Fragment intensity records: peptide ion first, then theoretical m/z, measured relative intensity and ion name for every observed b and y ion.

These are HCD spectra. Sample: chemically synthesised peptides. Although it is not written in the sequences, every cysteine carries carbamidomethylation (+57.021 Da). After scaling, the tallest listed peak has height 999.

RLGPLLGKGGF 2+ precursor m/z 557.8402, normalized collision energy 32
MZ=166.086|INT=500 y1
MZ=223.108|INT=90 y2
MZ=270.192|INT=60 b2
MZ=280.129|INT=70 y3
MZ=327.214|INT=60 b3
MZ=408.224|INT=210 y4
MZ=418.279|INT=20 b8^2
MZ=446.790|INT=470 b9^2
MZ=465.246|INT=310 y5
MZ=475.301|INT=529 b10^2
MZ=537.351|INT=480 b5
MZ=578.330|INT=100 y6
MZ=650.435|INT=999 b6
MZ=707.456|INT=869 b7
MZ=788.466|INT=30 y8
MZ=835.551|INT=350 b8
MZ=845.488|INT=30 y9
MZ=892.573|INT=50 b9
MZ=949.594|INT=20 b10

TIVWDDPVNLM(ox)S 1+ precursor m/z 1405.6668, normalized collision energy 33
MZ=215.139|INT=999 b2
MZ=253.085|INT=549 y2
MZ=314.207|INT=779 b3
MZ=366.169|INT=130 y3
MZ=480.212|INT=210 y4
MZ=500.287|INT=190 b4
MZ=615.314|INT=150 b5
MZ=676.333|INT=819 y6
MZ=730.341|INT=260 b6
MZ=791.360|INT=70 y7
MZ=827.393|INT=80 b7
MZ=926.462|INT=90 b8
MZ=1040.505|INT=40 b9
MZ=1153.589|INT=80 b10

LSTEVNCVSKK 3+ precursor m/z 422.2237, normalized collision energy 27
MZ=147.113|INT=110 y1
MZ=201.123|INT=200 b2
MZ=275.208|INT=40 y2
MZ=311.173|INT=20 y5^2
MZ=362.240|INT=170 y3
MZ=368.195|INT=50 y6^2
MZ=417.729|INT=160 y7^2
MZ=431.214|INT=10 b4
MZ=461.308|INT=90 y4
MZ=482.250|INT=210 y8^2
MZ=530.282|INT=10 b5
MZ=532.774|INT=669 y9^2
MZ=559.779|INT=20 b10^2
MZ=576.290|INT=999 y10^2
MZ=621.339|INT=120 y5
MZ=735.382|INT=390 y6
MZ=834.450|INT=360 y7
MZ=963.493|INT=180 y8

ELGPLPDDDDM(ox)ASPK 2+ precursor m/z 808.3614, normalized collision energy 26
MZ=243.134|INT=20 b2
MZ=244.166|INT=90 y2
MZ=300.155|INT=20 b3
MZ=331.198|INT=30 y3
MZ=397.208|INT=30 b4
MZ=510.292|INT=90 b5
MZ=549.270|INT=20 y5
MZ=553.719|INT=350 y10^2
MZ=610.261|INT=30 y11^2
MZ=658.787|INT=130 y12^2
MZ=664.297|INT=20 y6
MZ=687.298|INT=340 y13^2
MZ=743.840|INT=30 y14^2
MZ=779.324|INT=30 y7
MZ=894.351|INT=50 y8
MZ=1009.378|INT=40 y9
MZ=1106.431|INT=999 y10
MZ=1219.515|INT=40 y11
MZ=1316.568|INT=30 y12
MZ=1373.589|INT=50 y13